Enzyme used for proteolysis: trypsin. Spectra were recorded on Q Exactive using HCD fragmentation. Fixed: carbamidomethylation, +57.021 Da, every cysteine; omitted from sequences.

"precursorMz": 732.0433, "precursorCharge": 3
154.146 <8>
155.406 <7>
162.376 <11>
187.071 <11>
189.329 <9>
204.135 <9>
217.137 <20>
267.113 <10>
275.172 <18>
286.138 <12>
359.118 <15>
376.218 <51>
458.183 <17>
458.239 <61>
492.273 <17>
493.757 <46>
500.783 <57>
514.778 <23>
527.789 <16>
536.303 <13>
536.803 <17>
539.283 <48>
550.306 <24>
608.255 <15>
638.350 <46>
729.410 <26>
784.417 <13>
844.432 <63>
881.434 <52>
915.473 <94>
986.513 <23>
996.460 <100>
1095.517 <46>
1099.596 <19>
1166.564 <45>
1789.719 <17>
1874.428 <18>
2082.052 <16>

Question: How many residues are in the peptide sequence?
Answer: 21 residues long.

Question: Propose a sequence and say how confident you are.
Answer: IMRKEADAIAVDGGEVYTAGK
Posterior probability: 99%

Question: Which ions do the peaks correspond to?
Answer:
- 187.071: internal-AD
- 204.135: y2
- 217.137: a2
- 275.172: y3
- 286.138: internal-AVD
- 359.118: internal-DGGE
- 376.218: y4
- 458.239: b8++
- 514.778: b9++
- 539.283: y5
- 550.306: b10++
- 638.350: y6
- 729.410: b6
- 844.432: b7
- 881.434: y9
- 915.473: b8
- 996.460: y10
- 1095.517: y11
- 1099.596: b10
- 1166.564: y12

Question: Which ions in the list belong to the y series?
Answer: y2, y3, y4, y5, y6, y9, y10, y11 and y12.

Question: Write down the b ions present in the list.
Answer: b6, b7, b8, b9 and b10.

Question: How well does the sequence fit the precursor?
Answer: Error in ppm: -0.9 (calculated m/z 732.0439).